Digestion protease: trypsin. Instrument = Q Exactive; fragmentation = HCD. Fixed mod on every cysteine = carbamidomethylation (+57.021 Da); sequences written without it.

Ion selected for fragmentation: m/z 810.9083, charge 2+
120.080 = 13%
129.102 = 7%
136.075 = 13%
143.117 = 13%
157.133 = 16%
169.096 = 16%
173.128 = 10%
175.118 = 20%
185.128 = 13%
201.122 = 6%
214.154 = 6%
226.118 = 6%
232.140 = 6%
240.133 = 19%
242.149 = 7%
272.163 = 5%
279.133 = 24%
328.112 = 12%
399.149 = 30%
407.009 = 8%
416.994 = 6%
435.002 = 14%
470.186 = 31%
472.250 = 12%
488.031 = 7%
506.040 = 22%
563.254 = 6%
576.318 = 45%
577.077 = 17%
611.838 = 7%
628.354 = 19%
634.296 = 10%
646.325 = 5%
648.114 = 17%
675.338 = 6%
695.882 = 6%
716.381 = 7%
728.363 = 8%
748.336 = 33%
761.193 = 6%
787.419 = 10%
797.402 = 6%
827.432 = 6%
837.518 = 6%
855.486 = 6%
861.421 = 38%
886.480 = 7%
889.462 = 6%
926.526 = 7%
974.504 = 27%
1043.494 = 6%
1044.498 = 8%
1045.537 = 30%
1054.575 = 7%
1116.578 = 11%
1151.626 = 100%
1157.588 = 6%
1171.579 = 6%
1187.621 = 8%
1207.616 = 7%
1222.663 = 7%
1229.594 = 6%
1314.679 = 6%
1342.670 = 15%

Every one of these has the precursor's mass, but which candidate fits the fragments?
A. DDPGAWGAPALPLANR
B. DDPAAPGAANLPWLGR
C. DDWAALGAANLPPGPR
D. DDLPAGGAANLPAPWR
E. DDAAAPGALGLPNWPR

Option B: DDPAAPGAANLPWLGR. A count of matched b and y ions gives 3 for A, 13 for B, 2 for C, 2 for D and 2 for E.

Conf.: almost certain
Fragment ions: 175.12 = y1 | 232.14 = y2 | 628.35 = y5 | 855.49 = y7 | 1054.58 = y10 | 1151.63 = y11 | 576.32 = y11^2+ | 1222.66 = y12 | 611.84 = y12^2+ | 695.88 = y14^2+ | 328.11 = b3 | 399.15 = b4 | 470.19 = b5 | 226.12 = internal-APG | 240.13 = internal-PAA
Probable co-eluting peptide: EITDRDLEAIVSEQVQQPEAR, charge 3, m/z 809.40; its peaks: 472.25 = y4 | 728.36 = y6 | 827.43 = y7 | 1043.49 = b9 | 1342.67 = b12